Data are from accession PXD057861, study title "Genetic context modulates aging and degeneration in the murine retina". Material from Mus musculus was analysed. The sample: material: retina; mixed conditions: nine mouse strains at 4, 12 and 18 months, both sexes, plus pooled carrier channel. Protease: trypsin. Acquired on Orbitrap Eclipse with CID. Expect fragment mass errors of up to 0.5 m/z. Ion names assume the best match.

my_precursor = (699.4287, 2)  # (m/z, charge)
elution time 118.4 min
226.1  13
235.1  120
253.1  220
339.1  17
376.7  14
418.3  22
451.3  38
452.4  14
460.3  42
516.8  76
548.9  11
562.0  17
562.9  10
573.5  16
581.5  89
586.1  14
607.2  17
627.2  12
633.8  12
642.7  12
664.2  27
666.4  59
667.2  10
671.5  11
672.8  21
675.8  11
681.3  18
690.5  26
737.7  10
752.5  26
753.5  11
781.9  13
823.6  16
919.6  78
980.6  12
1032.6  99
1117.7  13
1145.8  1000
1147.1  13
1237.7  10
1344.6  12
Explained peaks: 253.1 is y2 +PH, 418.3 is b1 +[+304.2071]-L, 581.5 is b2 +Y, 919.6 is b5 +LPQ, 1032.6 is b6 +L, 1145.8 is b7 +I, 235.1 is y2-18, 666.4 is a3, 690.5 is prec-18^2+
Proposed sequence: [+304.2071]-LYLPQLIPH (99%)
Modified residues: a TMTpro tag on the N-terminus
Monoisotopic mass: 1396.8403 Da
Mass error: +1.8 ppm
Explained intensity: 75%
Cleavages seen: 5 of 8
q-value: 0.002